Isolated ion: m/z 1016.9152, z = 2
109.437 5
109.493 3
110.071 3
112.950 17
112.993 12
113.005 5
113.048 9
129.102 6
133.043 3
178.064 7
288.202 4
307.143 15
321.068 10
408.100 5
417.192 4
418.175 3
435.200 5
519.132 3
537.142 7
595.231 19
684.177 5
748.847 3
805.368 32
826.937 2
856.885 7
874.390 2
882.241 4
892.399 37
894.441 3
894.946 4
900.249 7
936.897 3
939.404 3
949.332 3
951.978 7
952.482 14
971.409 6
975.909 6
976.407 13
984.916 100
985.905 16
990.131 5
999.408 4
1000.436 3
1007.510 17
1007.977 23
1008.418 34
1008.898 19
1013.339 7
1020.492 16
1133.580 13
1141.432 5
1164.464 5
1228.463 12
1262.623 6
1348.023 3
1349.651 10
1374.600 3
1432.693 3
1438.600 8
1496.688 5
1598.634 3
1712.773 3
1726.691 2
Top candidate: C[Carbamidomethyl]C[Carbamidomethyl]SEM[Oxidation]SELKSPIC[Carbamidomethyl]QC[Carbamidomethyl]K (firm)
PTMs: carbamidomethylation on C1, carbamidomethylation on C2, oxidation on M5, carbamidomethylation on C13 and carbamidomethylation on C15 | Elemental formula: C78H133N23O30S5 | Calculated monoisotopic mass: 2031.8192 Da | Matched intensity: 61% | Backbone bonds with an ion: 13 of 15 | Precursor neutral mass: 2031.816 Da | Order not shown by the fragments: P11-I12, C15-K16
Assignments: 129.10 -> y(1)-H2O, 133.04 -> a(1), 307.14 -> y(2), 321.07 -> b(2), 408.10 -> b(3), 417.19 -> y(3)-H2O, 418.18 -> y(3)-NH3, 435.20 -> y(3), 519.13 -> b(4)-H2O, 537.14 -> b(4), 595.23 -> y(4), 684.18 -> b(5), 748.85 -> y(12)²⁺, 805.37 -> y(6), 856.89 -> y(14)²⁺, 874.39 -> y(7)-H2O, 882.24 -> b(7)-H2O, 892.40 -> y(7), 900.25 -> b(7), 936.90 -> y(15)²⁺, 949.33 -> b(8)-CH4SO, 984.92 -> p-CH4SO²⁺, 1013.34 -> b(8), 1020.49 -> y(8), 1133.58 -> y(9), 1141.43 -> b(9), 1164.46 -> b(10)-CH4SO, 1228.46 -> b(10), 1262.62 -> y(10), 1349.65 -> y(11), 1374.60 -> b(12)-CH4SO, 1432.69 -> y(12)-CH4SO, 1438.60 -> b(12), 1496.69 -> y(12), 1598.63 -> b(13), 1712.77 -> y(14), 1726.69 -> b(14)

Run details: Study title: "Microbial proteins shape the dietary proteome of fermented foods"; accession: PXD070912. Experimental condition: material: tempeh; extract: SDS lysate, S-Trap tryptic peptides. The digestion used trypsin. Spectra from Orbitrap Exploris 480, fragmentation method HCD.